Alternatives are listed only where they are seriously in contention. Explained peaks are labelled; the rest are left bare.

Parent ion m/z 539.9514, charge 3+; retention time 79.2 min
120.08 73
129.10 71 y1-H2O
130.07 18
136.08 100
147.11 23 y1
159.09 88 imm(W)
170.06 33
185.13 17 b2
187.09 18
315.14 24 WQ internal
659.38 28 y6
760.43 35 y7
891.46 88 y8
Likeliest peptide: IADIWQMTADAVRK, 90%
Modified residues: none
Elemental formula: C71H116N20O21S
Explained intensity: 61%
Cleavages seen: 5 of 13
Source protein: Carbamoyl phosphate synthase large chain (carB, Q8DUP3)
Protein positions: 495-508
Observed mass: 1616.832 Da
Order not shown by the fragments: I1-A2, D3-Q6, A9-R13

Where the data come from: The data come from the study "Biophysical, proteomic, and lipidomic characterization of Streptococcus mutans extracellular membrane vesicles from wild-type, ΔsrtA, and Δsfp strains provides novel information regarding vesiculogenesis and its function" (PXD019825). Organism of origin: Streptococcus mutans serotype C. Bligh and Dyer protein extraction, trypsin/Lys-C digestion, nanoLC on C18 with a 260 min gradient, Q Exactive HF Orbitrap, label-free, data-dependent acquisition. Recorded for this sample: material: cytoplasmic membrane; medium: Terleckyj defined medium; genotype: sfp deletion. Digestion protease: trypsin. The experiment used Q Exactive HF as its mass spectrometer.